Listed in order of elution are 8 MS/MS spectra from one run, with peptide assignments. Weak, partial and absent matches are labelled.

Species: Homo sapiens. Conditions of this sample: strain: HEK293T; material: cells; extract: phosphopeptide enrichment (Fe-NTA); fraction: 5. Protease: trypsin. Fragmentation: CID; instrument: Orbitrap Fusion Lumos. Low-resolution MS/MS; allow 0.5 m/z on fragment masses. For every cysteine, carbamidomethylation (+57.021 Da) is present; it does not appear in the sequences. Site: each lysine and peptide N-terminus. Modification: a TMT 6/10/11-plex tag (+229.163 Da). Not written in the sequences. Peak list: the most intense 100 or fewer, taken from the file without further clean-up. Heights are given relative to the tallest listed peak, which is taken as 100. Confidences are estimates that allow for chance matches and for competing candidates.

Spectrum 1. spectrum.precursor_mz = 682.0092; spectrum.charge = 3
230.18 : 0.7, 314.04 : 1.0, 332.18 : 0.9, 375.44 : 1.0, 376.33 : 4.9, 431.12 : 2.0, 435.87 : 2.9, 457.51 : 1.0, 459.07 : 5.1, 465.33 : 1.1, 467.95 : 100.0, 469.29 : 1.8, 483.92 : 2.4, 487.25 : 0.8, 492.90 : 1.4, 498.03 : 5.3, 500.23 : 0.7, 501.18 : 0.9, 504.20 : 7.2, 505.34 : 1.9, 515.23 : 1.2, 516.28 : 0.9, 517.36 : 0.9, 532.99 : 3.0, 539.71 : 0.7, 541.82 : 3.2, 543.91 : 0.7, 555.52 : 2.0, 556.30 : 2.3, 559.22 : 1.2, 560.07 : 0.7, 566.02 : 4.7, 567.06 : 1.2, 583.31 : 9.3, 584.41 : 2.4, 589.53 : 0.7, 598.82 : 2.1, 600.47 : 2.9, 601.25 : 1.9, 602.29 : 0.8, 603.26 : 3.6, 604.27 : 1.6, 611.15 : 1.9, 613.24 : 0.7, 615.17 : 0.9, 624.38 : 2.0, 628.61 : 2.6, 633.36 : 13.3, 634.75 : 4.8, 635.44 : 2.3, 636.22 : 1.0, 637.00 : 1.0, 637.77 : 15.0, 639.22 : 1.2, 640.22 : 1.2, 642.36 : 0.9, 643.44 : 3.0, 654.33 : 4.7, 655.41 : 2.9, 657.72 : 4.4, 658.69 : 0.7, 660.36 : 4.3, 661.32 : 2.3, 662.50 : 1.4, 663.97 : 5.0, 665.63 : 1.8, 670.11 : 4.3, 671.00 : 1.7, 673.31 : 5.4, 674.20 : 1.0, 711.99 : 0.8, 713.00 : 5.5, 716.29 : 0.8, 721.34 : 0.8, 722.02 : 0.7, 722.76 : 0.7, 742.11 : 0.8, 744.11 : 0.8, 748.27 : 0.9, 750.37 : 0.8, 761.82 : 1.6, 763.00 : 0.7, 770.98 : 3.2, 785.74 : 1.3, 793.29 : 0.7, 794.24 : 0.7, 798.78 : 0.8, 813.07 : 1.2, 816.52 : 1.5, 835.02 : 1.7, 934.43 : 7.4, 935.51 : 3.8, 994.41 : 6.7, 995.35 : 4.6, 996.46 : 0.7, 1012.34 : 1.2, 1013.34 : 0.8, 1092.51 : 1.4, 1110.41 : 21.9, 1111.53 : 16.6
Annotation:
467.95	y6++
1110.41	b9
1111.53	b9 isotope
934.43	y6
504.20	y2
376.33	y1
566.02	y8++
660.36	b5
935.51	y6 isotope
603.26	y3
770.98	b13++
600.47	y9-H3PO4++
661.32	b5 isotope
598.82	b11-H3PO4++
505.34	y2 isotope
604.27	y3 isotope
Possible identities:
  SAQGSSS(+79.97)PVPSM(+15.99)VQK: probable
  SAQGSS(+79.97)SPVPSM(+15.99)VQK: unlikely
Calculated monoisotopic mass: 2043.0114 Da
Precursor error: -2.7 ppm
Source protein: Nuclear pore complex protein Nup214 (NUP214, P35658)
Protein's organism: Homo sapiens
Order not shown by the fragments: S1-S5, S6-S7, P8-V9, P10-M12

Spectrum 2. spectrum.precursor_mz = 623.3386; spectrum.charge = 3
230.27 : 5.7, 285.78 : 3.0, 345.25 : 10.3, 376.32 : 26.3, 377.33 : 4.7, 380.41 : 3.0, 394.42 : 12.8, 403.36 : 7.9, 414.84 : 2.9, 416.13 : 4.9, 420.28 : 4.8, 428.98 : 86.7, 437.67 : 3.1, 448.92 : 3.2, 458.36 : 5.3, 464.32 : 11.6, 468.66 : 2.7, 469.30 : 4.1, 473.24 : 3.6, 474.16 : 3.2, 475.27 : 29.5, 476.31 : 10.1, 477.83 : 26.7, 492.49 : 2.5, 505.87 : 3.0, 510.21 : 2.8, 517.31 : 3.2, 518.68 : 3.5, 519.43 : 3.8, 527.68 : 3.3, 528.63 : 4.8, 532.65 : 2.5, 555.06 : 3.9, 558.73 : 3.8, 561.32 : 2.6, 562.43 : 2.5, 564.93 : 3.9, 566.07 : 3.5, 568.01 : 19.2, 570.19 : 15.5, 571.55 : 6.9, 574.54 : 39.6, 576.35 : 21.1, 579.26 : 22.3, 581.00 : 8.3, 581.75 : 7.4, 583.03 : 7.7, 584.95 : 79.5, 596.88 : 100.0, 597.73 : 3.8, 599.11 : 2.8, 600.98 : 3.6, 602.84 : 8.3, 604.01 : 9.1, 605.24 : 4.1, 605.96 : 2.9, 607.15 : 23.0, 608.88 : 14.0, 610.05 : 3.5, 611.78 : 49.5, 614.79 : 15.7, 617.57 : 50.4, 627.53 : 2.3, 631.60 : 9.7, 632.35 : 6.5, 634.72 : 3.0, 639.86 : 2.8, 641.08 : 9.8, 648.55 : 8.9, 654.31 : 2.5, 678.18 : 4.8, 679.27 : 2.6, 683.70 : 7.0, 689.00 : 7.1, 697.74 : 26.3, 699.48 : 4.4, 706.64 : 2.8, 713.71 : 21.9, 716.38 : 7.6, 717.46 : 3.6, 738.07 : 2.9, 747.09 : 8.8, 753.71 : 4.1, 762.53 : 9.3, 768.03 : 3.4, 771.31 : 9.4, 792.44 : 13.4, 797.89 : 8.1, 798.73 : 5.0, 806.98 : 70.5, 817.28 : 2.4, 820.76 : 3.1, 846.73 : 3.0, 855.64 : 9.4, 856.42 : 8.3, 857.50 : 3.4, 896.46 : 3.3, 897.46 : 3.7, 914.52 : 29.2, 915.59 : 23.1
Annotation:
428.98	b6-H3PO4++
617.57	prec-H2O+++
475.27	y2
914.52	y6
477.83	b6++
697.74	b10++ or b11-H3PO4++
376.32	y1
713.71	y11-H3PO4++
394.42	b5++
345.25	b1
476.31	y2 isotope
641.08	b9++
762.53	y11++
648.55	b10-H3PO4++
747.09	b11++
416.13	b2
377.33	y1 isotope
517.31	b3
Possible identities:
  DATNRS(+79.97)PTQIVK: probable
Calculated monoisotopic mass: 1866.9970 Da
Precursor error: -1.6 ppm
Source protein: Rho GTPase-activating protein 32 (ARHGAP32, A7KAX9)
Protein's organism: Homo sapiens
Order not shown by the fragments: N4-R5, P7-Q9

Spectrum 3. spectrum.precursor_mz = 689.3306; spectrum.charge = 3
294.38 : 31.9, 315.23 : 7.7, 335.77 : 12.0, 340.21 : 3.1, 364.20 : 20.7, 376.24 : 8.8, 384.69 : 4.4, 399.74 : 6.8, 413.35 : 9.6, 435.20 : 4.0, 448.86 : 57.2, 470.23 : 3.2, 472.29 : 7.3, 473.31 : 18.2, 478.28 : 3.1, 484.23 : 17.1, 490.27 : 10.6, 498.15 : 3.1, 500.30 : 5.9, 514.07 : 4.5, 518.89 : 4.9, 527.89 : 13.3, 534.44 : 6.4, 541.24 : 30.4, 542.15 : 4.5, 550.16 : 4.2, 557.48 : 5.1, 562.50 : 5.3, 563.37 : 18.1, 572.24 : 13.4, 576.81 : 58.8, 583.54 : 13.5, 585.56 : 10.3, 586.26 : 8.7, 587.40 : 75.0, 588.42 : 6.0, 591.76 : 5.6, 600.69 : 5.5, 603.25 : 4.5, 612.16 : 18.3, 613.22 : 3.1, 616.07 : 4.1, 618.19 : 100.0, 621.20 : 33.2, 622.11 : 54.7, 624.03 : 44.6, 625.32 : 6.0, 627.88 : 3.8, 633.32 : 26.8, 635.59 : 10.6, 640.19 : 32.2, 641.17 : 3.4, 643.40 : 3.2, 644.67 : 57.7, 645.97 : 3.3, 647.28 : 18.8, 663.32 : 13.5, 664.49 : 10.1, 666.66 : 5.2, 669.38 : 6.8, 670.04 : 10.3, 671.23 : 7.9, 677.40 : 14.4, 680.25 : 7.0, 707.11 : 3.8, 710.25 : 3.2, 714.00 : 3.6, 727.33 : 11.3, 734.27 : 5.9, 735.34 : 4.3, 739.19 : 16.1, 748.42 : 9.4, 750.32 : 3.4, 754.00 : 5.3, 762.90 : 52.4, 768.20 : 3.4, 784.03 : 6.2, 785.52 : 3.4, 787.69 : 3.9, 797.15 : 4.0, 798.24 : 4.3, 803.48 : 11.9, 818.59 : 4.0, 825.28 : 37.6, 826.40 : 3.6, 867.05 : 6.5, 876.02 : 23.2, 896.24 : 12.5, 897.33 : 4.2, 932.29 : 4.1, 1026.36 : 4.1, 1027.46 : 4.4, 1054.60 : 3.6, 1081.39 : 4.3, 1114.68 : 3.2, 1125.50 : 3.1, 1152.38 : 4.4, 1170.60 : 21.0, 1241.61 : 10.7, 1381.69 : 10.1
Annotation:
587.40	y3
576.81	b9-H2O++
448.86	y6++
825.28	y5
621.20	b10++
294.38	y3++
541.24	b8-H2O++
1170.60	b9
364.20	y5-H3PO4++
647.28	b4
612.16	b10-H2O++
473.31	y2-NH3
484.23	y7++
583.54	y9++
572.24	b10-H3PO4++
896.24	y6
335.77	y4-H3PO4++
803.48	b6-H3PO4
727.33	y5-H3PO4
1241.61	b10
490.27	y2
585.56	b9++
1381.69	b12-H3PO4
413.35	y5++
376.24	y1
399.74	y6-H3PO4++
534.44	y9-H3PO4++
784.03	y12++
588.42	y3 isotope
734.27	b5
500.30	b3
897.33	y6 isotope
435.20	y7-H3PO4++
826.40	y5 isotope
750.32	y4-H2O
710.25	y11++
Possible identities:
  GNVFSS(+79.97)PTAAGT(+79.97)PNK: probable
Calculated monoisotopic mass: 2064.9688 Da
Precursor error: +0.6 ppm
Source protein: Caldesmon (CALD1, Q05682)
Protein's organism: Homo sapiens
Order not shown by the fragments: G1-V3, P7-T8, G11-T12

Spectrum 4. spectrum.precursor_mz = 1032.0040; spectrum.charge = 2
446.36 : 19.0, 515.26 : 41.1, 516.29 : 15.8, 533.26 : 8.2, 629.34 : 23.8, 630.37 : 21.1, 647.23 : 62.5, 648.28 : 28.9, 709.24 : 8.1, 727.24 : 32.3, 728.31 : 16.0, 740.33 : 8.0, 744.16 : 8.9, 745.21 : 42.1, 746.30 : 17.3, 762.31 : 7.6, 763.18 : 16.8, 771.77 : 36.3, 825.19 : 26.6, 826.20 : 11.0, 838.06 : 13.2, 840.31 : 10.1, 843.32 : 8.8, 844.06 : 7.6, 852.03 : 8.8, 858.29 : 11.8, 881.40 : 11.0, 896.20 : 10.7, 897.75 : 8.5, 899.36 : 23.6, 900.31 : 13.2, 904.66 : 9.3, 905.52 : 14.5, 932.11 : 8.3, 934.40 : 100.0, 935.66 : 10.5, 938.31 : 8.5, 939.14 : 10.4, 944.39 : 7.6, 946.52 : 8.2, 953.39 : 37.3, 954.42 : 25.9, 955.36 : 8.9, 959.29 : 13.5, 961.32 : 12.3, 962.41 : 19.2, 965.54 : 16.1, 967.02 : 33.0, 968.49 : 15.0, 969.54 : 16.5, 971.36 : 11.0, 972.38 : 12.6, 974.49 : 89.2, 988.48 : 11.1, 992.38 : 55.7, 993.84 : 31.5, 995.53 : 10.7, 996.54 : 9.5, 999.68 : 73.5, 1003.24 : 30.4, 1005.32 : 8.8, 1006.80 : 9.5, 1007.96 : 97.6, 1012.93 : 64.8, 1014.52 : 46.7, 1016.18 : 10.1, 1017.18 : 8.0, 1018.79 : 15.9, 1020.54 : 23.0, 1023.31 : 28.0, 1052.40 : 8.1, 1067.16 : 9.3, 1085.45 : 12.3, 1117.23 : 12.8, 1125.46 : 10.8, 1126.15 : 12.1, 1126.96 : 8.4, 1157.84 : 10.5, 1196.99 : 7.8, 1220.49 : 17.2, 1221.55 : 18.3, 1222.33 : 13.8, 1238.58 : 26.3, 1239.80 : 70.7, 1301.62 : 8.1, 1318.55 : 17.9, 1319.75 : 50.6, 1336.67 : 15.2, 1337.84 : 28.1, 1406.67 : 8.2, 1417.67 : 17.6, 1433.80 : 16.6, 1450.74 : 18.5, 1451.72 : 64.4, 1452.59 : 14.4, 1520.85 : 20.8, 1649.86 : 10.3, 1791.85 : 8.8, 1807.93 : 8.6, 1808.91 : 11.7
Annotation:
647.23	y7
515.26	b3-H3PO4
953.39	b7-H3PO4
727.24	b5-H3PO4
648.28	y7 isotope
825.19	b5
1238.58	y12
954.42	b7-H3PO4 isotope
629.34	y7-H2O
899.36	y9
1450.74	y14
1221.55	y12-NH3
1318.55	b10-H3PO4
728.31	b5-H3PO4 isotope
516.29	b3-H3PO4 isotope
900.31	y9 isotope
826.20	b5 isotope
1125.46	y11
840.31	b6-H3PO4
938.31	b6
1301.62	b9
762.31	y8
Possible identities:
  SES(+79.97)PDLILHDSGVSAAR: likely
  S(+79.97)ESPDLILHDSGVSAAR: unlikely
Source protein: Transcription factor Sp9 (SP9, P0CG40)
Protein's organism: Homo sapiens

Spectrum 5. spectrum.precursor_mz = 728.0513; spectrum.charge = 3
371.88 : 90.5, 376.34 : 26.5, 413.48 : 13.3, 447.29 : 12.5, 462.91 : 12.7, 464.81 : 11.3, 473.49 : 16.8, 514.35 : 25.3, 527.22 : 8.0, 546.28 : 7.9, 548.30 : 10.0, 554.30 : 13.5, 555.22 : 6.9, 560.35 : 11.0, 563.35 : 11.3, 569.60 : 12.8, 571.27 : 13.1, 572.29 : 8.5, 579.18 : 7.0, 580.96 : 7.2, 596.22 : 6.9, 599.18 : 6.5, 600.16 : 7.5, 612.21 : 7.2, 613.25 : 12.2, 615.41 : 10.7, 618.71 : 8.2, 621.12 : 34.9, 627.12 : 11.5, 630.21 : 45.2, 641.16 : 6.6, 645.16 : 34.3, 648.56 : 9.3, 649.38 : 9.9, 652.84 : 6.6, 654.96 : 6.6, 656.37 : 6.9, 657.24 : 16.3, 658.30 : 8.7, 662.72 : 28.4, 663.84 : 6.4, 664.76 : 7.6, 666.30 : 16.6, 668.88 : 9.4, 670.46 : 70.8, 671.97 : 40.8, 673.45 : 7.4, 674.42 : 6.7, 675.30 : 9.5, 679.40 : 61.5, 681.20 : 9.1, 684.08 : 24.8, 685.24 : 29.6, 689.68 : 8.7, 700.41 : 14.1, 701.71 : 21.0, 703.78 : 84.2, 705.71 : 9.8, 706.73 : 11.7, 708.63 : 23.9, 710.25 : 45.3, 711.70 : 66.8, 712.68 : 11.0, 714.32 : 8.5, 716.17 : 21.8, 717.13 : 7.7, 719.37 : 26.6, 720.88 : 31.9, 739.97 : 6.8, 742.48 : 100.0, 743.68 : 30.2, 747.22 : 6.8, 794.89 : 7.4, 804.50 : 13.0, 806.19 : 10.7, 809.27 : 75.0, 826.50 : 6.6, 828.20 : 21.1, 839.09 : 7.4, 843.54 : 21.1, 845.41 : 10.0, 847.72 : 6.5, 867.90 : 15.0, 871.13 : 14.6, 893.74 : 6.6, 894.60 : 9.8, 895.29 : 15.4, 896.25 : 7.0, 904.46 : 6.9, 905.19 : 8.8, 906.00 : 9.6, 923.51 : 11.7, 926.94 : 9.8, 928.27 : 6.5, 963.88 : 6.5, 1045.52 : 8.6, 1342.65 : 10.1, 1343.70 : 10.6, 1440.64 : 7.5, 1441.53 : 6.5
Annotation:
742.48	y5
371.88	y5++
670.46	b11++
671.97	b12-H3PO4++
621.12	b10++
720.88	b12++
743.68	y5 isotope
376.34	y1
843.54	y6
554.30	b9-H2O++
447.29	y2
563.35	b9++
464.81	b8-H3PO4++
548.30	y3
845.41	b7
1440.64	b12
826.50	y6-NH3
1441.53	b12 isotope
Possible identities:
  ADAASSLT(+79.97)VDVTPPTAK: unlikely
  ADAAS(+79.97)SLTVDVTPPTAK: unlikely
  ADAASS(+79.97)LTVDVTPPTAK: unlikely
  ADAASSLTVDVT(+79.97)PPTAK: unlikely
Source protein: Golgi reassembly-stacking protein 2 (GORASP2, Q9H8Y8)
Protein's organism: Homo sapiens

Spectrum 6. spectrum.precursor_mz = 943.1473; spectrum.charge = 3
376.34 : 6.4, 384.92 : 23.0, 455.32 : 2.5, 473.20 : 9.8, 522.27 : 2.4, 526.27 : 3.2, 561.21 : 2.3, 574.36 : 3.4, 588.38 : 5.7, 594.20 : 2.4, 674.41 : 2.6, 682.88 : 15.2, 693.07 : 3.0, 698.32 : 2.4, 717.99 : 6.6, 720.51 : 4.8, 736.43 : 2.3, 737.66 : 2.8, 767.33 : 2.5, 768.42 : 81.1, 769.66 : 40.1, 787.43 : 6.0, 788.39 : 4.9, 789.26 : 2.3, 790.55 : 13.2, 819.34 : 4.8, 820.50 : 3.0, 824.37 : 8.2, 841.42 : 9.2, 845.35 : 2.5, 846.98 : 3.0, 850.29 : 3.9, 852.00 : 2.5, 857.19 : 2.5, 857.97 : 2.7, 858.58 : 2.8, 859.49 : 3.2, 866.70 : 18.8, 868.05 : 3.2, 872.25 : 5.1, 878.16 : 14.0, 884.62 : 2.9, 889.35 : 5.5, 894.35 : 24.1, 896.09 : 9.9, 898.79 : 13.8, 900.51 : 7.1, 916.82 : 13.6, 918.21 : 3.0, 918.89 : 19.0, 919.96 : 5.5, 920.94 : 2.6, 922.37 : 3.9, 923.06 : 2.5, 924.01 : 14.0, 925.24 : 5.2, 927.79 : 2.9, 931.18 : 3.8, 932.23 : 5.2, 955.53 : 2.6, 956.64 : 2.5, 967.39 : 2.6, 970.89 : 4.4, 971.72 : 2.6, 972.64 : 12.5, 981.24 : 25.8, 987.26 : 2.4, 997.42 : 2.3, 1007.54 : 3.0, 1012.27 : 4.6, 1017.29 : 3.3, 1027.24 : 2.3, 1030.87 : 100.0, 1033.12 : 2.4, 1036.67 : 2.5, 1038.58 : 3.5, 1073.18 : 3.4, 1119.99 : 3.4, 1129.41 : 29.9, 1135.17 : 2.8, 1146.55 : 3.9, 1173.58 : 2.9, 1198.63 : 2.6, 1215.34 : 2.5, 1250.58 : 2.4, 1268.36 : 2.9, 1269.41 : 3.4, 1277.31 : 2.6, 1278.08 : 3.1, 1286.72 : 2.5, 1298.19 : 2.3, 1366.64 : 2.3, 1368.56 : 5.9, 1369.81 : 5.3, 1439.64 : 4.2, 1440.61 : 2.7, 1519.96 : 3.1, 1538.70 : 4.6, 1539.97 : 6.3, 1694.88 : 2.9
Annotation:
1030.87	b17++
768.42	y5
981.24	b16++
384.92	y5++
878.16	y15++
376.34	y1
1368.56	b10
1538.70	b12
1439.64	b11
1119.99	y19++
1269.41	b9
574.36	y3
1440.61	b11 isotope
561.21	a3
Possible identities:
  M(+15.99)PDEPEEPVVAVSS(+79.97)PAVPPPTK: probable
  M(+15.99)PDEPEEPVVAVS(+79.97)SPAVPPPTK: unlikely
Calculated monoisotopic mass: 2826.4168 Da
Precursor error: +1.2 ppm
Source protein: Bromodomain-containing protein 4 (BRD4, O60885)
Protein's organism: Homo sapiens
Order not shown by the fragments: M1-D3, E4-E7, P8-V9, S13-A16, P20-T21

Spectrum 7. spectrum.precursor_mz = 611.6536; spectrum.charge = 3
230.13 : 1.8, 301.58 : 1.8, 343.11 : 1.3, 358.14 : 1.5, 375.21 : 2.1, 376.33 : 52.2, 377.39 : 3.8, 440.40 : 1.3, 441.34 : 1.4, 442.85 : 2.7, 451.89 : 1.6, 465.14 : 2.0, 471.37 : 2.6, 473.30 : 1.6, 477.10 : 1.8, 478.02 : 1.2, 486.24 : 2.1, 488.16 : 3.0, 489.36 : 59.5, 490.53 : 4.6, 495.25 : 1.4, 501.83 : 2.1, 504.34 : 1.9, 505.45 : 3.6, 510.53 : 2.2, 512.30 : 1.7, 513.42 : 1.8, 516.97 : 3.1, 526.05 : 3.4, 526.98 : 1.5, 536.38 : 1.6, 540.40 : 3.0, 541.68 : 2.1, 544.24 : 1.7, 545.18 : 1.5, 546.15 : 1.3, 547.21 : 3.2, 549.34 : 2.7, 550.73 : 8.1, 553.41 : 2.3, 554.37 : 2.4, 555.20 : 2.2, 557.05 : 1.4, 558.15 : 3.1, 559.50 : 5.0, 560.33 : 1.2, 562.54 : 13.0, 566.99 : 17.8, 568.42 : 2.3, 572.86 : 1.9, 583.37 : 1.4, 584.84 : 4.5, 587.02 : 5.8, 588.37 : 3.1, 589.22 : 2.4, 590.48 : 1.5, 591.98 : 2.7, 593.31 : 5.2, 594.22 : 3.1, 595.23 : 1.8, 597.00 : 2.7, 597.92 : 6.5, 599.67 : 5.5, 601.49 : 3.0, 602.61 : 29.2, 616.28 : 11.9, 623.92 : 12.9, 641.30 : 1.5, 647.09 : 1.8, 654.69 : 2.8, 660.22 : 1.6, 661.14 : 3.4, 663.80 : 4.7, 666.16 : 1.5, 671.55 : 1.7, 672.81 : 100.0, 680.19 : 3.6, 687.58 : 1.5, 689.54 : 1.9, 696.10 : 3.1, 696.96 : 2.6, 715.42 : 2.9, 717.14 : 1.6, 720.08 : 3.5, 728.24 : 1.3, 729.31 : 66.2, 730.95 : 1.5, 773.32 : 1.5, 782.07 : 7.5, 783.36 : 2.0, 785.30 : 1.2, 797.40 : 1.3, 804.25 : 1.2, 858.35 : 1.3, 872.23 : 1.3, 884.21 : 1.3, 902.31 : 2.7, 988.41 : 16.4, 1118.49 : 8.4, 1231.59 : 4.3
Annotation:
672.81	b10++ or y10++
729.31	b11++
489.36	y2
376.33	y1
602.61	y3
623.92	b10-H3PO4++
616.28	b9++ or b4-H3PO4
1118.49	b8
550.73	b8-H2O++
490.53	y2 isotope
1231.59	b9
377.39	y1 isotope
516.97	y7++
471.37	y2-H2O
486.24	b7-H2O++
Possible identities:
  EMS(+79.97)GSTSELLIK: probable
  EMSGS(+79.97)TSELLIK: unlikely
Calculated monoisotopic mass: 1831.9408 Da
Precursor error: -1.0 ppm
Source protein: E3 ubiquitin-protein ligase RAD18 (RAD18, Q9NS91)
Protein's organism: Homo sapiens
Order not shown by the fragments: E1-S5, T6-E8

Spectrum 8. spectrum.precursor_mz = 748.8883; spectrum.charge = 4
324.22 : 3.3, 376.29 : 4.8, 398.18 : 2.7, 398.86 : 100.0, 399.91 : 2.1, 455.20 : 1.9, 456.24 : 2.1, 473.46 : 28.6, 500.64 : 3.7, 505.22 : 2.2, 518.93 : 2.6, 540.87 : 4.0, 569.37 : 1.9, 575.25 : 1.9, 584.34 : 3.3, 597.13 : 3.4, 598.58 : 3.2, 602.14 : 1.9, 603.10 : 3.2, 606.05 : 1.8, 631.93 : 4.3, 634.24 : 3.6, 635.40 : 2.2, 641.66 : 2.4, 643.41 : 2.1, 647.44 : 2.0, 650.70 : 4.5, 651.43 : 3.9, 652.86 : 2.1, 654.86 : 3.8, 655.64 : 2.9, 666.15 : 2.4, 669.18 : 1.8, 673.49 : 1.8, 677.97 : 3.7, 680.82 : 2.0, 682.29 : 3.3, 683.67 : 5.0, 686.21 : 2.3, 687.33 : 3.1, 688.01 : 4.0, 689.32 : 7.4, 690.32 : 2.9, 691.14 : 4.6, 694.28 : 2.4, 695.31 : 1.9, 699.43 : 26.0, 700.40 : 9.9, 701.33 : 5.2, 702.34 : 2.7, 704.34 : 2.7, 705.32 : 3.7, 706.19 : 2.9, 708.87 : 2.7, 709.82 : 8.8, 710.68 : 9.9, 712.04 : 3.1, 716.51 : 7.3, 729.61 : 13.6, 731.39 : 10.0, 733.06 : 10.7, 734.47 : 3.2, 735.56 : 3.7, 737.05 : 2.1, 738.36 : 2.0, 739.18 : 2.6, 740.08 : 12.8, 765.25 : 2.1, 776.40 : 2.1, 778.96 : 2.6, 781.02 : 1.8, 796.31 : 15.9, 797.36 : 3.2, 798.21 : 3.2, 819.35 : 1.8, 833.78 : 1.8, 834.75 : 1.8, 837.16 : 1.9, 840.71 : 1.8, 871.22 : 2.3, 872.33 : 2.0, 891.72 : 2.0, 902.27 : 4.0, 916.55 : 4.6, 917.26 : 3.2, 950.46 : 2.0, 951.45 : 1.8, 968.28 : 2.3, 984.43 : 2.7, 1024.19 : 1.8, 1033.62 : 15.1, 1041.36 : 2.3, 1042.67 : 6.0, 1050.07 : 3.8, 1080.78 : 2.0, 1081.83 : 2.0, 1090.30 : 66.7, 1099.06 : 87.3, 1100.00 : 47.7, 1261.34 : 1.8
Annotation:
398.86	y5++
1099.06	b18++
1090.30	b18-H2O++
473.46	y2
699.43	y4
796.31	y5
1033.62	b17-H2O++
700.40	y4 isotope
376.29	y1
1050.07	b18-H3PO4++
Possible identities:
  ADTTTPTTIDPIHEPPS(+79.97)LPPEPK: unlikely
  ADTTT(+79.97)PTTIDPIHEPPSLPPEPK: unlikely
  ADTTTPTT(+79.97)IDPIHEPPSLPPEPK: unlikely
  ADT(+79.97)TTPTTIDPIHEPPSLPPEPK: unlikely